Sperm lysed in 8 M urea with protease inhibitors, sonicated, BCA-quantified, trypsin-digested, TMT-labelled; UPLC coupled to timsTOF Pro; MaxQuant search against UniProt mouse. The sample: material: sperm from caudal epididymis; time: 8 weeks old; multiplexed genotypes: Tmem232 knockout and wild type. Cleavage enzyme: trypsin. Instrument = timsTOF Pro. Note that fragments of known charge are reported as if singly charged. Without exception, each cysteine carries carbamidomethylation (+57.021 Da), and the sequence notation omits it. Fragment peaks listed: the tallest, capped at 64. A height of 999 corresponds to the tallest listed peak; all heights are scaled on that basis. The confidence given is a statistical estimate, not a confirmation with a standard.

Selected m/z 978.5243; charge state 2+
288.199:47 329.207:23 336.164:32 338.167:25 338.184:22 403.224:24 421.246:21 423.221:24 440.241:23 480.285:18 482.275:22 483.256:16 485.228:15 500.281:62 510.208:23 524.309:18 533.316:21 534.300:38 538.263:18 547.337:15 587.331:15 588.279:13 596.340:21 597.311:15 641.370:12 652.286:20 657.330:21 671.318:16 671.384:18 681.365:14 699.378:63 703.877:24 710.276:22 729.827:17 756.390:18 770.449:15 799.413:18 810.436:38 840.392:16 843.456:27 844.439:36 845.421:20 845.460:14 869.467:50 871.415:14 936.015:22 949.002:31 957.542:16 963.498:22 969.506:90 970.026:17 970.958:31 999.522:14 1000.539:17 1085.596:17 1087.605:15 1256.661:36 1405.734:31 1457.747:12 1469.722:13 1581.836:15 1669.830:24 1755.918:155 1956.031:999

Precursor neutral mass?
Using (m/z − 1.00728) × 2, the mass is 1955.034 Da.

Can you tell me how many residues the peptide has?
It contains 17 residues.

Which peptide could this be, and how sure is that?
SLHTLFGDKLCAIPN[+0.9840]LR - 0.99

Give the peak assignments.
  288.20 y2
  338.18 b3
  403.22 y3
  483.26 y4-NH3
  500.28 y4
  534.30 b5-H2O
  596.34 y5-NH3
  671.38 a6
  681.37 b6-H2O
  699.38 b6
  756.39 b7
  844.44 y7
  869.47 y15-H2O 2+
  871.42 b8
  969.51 p-H2O 2+
  970.03 p-NH3 2+
  999.52 b9
  1085.60 y9
  1755.92 y15
  1956.03 p